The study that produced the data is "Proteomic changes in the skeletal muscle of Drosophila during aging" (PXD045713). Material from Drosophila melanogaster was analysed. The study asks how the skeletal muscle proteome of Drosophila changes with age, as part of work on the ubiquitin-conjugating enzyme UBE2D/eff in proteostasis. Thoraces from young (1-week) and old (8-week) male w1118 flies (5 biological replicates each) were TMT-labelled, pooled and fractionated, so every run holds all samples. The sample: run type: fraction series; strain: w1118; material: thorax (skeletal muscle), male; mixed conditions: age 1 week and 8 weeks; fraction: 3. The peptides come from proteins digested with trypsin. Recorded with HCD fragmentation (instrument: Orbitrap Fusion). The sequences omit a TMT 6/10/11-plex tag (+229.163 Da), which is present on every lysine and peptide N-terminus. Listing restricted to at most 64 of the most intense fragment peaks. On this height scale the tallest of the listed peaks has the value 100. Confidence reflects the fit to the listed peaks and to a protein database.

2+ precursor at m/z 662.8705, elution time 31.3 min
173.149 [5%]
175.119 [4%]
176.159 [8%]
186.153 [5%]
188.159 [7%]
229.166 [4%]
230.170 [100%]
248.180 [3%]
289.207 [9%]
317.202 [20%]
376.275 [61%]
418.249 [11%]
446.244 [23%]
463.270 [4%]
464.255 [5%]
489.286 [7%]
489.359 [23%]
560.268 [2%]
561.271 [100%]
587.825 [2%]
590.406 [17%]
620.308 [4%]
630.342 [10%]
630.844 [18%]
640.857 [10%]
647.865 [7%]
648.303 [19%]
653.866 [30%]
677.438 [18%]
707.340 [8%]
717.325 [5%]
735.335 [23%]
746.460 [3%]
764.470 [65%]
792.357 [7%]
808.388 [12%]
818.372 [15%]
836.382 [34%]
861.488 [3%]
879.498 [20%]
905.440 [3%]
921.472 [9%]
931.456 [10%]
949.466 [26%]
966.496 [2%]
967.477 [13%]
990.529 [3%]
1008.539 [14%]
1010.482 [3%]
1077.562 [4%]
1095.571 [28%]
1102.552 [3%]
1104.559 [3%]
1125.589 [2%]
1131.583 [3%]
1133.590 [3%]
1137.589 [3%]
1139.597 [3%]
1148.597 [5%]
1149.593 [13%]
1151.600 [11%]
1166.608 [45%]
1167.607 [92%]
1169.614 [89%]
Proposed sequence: SEDSSTLK (almost certain, 99%)
Modifications: only the fixed ones
Molecular formula: C50[13C]8H99N11[15N]2O21
Precursor mass error: -1.7 ppm
Explained intensity: 61%
From protein: Bloated, isoform D (blo, B7YZT7)
Location: 740-747
Residues whose order the peaks leave open: none
Annotation: {"tag ion": 230.170, "b3": 561.271, "y5": 764.470, "y1": 376.275, "b6": 836.382, "precursor-H2O²⁺": 653.866, "b7": 949.466, "y2": 489.359, "b2": 446.244, "b5": 735.335, "y6": 879.498, "b1": 317.202, "b4": 648.303, "y4": 677.438, "y3": 590.406, "b6-H2O": 818.372, "y7": 1008.539, "a6": 808.388, "a2": 418.249, "b7-H2O": 931.456, "a1": 289.207, "a7": 921.472, "a5": 707.340, "b5-H2O": 717.325, "a4": 620.308, "y5-H2O": 746.460, "y7-H2O": 990.529, "y6-H2O": 861.488}